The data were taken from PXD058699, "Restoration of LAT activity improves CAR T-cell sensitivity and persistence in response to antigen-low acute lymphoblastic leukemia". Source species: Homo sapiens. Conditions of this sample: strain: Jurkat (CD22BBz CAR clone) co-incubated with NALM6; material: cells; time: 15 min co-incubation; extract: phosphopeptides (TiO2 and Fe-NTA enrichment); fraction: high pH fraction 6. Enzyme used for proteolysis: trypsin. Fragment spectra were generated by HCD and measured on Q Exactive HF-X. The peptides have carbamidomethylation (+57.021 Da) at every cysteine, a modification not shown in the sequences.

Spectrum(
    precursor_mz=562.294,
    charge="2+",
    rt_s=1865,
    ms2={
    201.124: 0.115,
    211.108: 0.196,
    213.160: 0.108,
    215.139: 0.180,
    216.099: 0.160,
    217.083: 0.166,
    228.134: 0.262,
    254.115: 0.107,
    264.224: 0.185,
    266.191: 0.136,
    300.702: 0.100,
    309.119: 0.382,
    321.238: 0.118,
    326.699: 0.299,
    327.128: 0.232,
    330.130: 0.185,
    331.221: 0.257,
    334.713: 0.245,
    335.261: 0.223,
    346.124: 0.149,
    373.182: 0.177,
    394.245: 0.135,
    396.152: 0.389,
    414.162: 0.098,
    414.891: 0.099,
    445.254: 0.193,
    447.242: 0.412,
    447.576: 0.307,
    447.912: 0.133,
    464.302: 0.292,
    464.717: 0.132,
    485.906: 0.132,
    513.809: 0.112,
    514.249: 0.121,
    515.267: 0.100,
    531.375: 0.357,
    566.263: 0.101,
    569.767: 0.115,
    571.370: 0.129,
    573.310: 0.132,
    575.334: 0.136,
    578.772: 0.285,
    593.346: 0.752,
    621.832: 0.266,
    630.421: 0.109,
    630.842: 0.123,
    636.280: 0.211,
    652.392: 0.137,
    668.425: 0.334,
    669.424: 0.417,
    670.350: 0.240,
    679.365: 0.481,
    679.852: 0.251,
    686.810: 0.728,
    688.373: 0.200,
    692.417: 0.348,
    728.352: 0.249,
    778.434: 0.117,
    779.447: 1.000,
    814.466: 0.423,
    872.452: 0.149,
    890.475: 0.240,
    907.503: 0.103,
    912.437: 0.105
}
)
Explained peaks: 264.224 = y2, 335.261 = y3, 464.302 = y4, 593.346 = y5, 692.417 = y6, 779.447 = y7, 907.503 = y8, 217.083 = b2, 575.334 = y5-H2O, 890.475 = y8-NH3, 445.254 = y8-H2O^2, 327.128 = b3-H2O, 414.162 = b4-H2O, 330.130 = internal EEA
Peptide call: ESQSVEEALK(+4) (prob. 0.99)
PTMs: a SILAC label on K10 | Elemental formula: C46H74[2H]4N12O20 | Calculated monoisotopic mass: 1122.5706 Da | Explained intensity: 28% | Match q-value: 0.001 | From protein: GMP synthase [glutamine-hydrolyzing] (GMPS, P49915) | Neutral mass: 1122.573 Da | Residues the ladder does not order: E1-S2, L9-K10